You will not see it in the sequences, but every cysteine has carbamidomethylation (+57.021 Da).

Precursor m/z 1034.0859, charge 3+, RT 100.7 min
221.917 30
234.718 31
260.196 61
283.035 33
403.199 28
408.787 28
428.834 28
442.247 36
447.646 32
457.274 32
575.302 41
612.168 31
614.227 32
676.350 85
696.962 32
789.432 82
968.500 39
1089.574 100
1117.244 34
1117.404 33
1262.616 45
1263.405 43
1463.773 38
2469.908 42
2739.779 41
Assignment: YNNCCSDYADLCDSTGDGGSVITDAEIK
Chance of being right: 0.60
Not ruled out: nothing close
Neutral mass: 3099.236 Da
Marked peaks: 260.196 y_2; 575.302 y_5; 676.350 y_6; 789.432 y_7; 1089.574 y_11; 1263.405 b_10

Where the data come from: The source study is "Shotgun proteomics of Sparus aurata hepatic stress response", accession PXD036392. The sample was taken from Sparus aurata. Label-free shotgun proteomics of gilthead seabream liver to characterise the hepatic stress response. Three separate trials (overcrowding, repeated net handling with air exposure, and hypoxia) each compared a control group with a challenged group in triplicate tanks, with two fish sampled per tank. Recorded for this sample: material: liver; trial: net handling; time: 45 days. The protease here was trypsin. The peptides were measured on Q Exactive.